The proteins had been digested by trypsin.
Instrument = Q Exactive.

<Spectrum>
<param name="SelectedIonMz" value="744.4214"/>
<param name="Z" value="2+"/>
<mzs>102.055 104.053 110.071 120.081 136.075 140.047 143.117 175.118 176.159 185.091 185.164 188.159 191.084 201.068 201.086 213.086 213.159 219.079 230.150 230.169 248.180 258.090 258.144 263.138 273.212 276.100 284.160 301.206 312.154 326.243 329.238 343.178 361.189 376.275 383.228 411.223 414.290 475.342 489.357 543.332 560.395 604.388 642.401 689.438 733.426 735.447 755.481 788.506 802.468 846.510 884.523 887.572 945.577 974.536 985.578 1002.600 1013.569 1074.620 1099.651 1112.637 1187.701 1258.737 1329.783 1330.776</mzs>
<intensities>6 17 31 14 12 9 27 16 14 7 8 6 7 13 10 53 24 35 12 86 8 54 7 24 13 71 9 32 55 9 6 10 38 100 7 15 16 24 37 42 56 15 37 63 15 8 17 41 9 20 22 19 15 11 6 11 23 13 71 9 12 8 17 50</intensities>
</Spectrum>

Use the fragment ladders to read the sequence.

The neutral mass is 1486.828 Da for the 2+ precursor at m/z 744.4214.

Take water plus a proton (19.018) as the start and read the y series from the C-terminus:
y1 376.275: +357.257 = K(+229.16)
y2 489.357: +113.082 = L/I
y3 560.395: +71.038 = A
y4 689.438: +129.043 = E
y5 788.506: +99.068 = V
y6 887.572: +99.066 = V
y7 1002.600: +115.028 = D
y8 1099.651: +97.051 = P
Going from the last y ion to the whole peptide (MH+): 388.18 = a gap, left open

b ions in order from the N-terminus, measured from a proton (1.007):
b2 219.079: +218.072 = a gap consistent with A + M(+15.99), or M + S
b3 276.100: +57.021 = G

Between the cleavages of b 276.100 and y 1099.651, by the precursor mass: 113.09 = L/I

So far the sequence reads [218.072 Da]GLPDVVEALK[TMT6plex], with masses in place of the unread parts. L is written for L/I.

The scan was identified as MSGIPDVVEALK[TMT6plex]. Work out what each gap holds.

Gap 218.072 -> MS (218.073)
The whole peptide comes to 1486.827 Da, against 1486.828 measured.

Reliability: near certain, 99%
Matched peaks: 376.28 is y(1), 489.36 is y(2), 560.40 is y(3), 689.44 is y(4), 788.51 is y(5), 887.57 is y(6), 1002.60 is y(7), 1099.65 is y(8), 219.08 is b(2), 276.10 is b(3), 985.58 is y(7)-17, 201.07 is b(2)-18, 258.09 is b(3)-18, 191.08 is a(2), 258.14 is int. SGI, 312.15 is int. PDV, 411.22 is int. PDVV, 102.06 is imm(E), 104.05 is imm(M), 230.17 is intact tag